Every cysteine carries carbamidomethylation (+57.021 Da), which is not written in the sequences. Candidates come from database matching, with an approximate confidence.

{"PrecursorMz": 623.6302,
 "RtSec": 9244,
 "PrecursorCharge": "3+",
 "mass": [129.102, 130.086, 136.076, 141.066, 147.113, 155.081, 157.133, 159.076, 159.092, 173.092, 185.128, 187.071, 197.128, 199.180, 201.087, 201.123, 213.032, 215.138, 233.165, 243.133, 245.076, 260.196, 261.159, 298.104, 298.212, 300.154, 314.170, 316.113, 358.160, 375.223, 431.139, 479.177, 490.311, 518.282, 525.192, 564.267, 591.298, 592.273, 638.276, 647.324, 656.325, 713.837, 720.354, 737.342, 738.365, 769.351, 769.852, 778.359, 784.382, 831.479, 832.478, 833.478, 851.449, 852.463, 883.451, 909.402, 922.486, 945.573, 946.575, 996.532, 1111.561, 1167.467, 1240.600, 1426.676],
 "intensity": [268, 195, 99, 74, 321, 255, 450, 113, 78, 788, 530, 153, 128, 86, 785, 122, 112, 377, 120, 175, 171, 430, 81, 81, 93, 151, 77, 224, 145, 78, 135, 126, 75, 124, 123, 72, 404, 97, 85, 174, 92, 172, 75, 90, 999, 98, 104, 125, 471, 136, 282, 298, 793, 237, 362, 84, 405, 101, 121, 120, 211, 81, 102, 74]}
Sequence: AELEDAEDIVHEEELK (very high, 99%)
Elemental formula: C79H125N19O33 | Calculated monoisotopic mass: 1867.8687 Da | Precursor mass error: +0.0 ppm | Intensity explained: 42% | Bond coverage: 13 of 15 | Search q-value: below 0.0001 | Protein match: Microtubule-associated protein 1A isoform X1 (map1aa, A0A8M1QUZ1) | Protein positions: 814-829 | Organism: Danio rerio | Neutral mass: 1867.869 Da | Order not shown by the fragments: A1-E2
Peak assignments: 129.102 -> y1-H2O; 130.086 -> y1-NH3; 147.113 -> y1; 173.092 -> a2; 201.087 -> b2; 260.196 -> y2; 298.104 -> int(EDA-H2O); 314.170 -> b3; 316.113 -> int(EDA); 358.160 -> int(LED); 431.139 -> int(DAED); 518.282 -> y4; 525.192 -> int(HEEE); 647.324 -> y5; 656.325 -> y11++; 713.837 -> y12++; 769.351 -> y13-H2O++; 769.852 -> y13-NH3++; 778.359 -> y13++; 784.382 -> y6; 883.451 -> y7; 996.532 -> y8; 1111.561 -> y9; 1240.600 -> y10; 1426.676 -> y12

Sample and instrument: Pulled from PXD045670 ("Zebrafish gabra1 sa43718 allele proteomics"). Sample source (organism): Danio rerio. Sample details: material: whole brain homogenate. Digestion: trypsin. Measurements were performed with Q Exactive as the instrument.